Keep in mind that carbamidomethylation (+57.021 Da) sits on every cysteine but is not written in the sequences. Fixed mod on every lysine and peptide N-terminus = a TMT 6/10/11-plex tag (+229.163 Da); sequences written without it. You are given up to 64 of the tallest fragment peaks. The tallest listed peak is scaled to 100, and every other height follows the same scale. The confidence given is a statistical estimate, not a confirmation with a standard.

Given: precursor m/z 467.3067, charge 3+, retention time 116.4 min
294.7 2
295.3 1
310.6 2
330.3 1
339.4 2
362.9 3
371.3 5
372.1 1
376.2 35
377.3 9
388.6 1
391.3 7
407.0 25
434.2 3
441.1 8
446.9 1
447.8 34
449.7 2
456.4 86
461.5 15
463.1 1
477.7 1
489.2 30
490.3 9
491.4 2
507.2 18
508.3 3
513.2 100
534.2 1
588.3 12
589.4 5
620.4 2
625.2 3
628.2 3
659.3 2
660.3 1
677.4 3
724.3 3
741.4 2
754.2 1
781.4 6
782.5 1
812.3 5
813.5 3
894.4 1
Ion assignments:
294.7: y3++
371.3: b5++
376.2: y1
377.3: y1 isotope
407.0: b6++
456.4: b7++
461.5: prec-H2O+++
489.2: y2
490.3: y2 isotope
513.2: b8++
588.3: y3
589.4: y3 isotope
628.2: b4
659.3: y4
724.3: b5-NH3
741.4: b5
812.3: b6
Sequences that fit:
* NAVNLAVLK (prob. 0.99)
Modifications: only the fixed ones; Molecular formula: C58[13C]8H116N14[15N]2O16; Calculated mass: 1398.8964 Da; Share of listed intensity explained: 75%; Residues whose order the peaks leave open: N1-N4

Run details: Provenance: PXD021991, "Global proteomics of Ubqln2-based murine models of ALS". The study's record names Homo sapiens and Mus musculus. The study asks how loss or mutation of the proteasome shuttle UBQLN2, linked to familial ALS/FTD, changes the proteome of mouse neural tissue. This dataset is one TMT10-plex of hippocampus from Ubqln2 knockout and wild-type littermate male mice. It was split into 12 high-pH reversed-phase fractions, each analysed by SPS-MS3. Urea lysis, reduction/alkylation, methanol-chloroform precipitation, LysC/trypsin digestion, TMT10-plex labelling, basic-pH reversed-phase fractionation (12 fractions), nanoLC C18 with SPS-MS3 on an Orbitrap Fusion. Sample conditions: material: hippocampus; tmt channels: Ubqln2 knockout and wild type littermates mixed; method: TMT10-plex SPS-MS3, Orbitrap Fusion; fraction: 5. Protein cleavage by trypsin. Fragmentation technique: CID. Expect fragment mass errors of up to 0.5 m/z.